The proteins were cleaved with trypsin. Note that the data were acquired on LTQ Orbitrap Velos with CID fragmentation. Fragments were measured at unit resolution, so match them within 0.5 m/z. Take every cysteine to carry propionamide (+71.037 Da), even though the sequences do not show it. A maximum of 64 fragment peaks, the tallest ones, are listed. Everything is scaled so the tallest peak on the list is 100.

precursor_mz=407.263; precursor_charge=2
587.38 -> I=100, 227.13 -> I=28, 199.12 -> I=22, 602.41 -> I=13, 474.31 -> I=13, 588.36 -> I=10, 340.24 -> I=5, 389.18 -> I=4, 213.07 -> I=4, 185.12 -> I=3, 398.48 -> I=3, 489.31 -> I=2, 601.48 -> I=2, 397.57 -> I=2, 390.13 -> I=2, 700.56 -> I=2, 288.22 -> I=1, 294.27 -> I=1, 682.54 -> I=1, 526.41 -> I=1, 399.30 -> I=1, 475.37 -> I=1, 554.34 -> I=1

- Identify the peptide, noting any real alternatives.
  #1 IILGEIR, 98%

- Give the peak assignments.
  a2 (199.12), b2 (227.13), y2 (288.22), b3 (340.24), precursor-H2O(2+) (398.48), y4 (474.31), y4 isotope (475.37), y5 (587.38), y5 isotope (588.36)

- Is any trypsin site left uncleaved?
  No site was missed.

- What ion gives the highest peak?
  m/z 587.38, ion y5, the last 5 residues (LGEIR), charge 1+.

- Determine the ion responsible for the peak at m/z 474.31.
  For m/z 474.31, the assignment is y4: the last 4 residues (GEIR), charge 1+.

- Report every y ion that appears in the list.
  y2, y4 and y5.